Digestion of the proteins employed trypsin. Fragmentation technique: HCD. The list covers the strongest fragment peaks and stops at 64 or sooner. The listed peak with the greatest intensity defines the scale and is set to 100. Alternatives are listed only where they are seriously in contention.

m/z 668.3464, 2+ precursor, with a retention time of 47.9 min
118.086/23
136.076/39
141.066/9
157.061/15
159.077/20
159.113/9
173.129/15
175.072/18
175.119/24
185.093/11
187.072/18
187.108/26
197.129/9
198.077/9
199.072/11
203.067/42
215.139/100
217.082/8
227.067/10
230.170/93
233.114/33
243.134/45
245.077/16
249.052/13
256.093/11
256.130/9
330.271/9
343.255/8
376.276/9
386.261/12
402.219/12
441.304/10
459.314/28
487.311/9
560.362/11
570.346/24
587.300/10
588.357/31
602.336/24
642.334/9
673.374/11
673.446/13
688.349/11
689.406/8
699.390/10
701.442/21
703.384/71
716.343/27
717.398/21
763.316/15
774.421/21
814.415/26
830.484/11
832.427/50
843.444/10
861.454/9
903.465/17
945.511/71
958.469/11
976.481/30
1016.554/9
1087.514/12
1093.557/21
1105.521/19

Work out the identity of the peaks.
118.086: y1, 233.114: y2, 1093.557: y8, 243.134: b2, 701.442: b4, 830.484: b5, 945.511: b6, 1016.554: b7, 215.139: a2, 673.446: a4, 570.346: int ETK[+229.1629]-H2O, 588.357: int ETK[+229.1629], 602.336: int K[+229.1629]ED, 673.374: int K[+229.1629]EDA, 703.384: int TK[+229.1629]ED, 717.398: int ETK[+229.1629]E, 230.170: tag ion

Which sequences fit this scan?
1) IETK[+229.1629]EDASDV [0.99]

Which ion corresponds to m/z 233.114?
Peak m/z 233.114 -> y2: the last 2 residues (DV), charge 1+.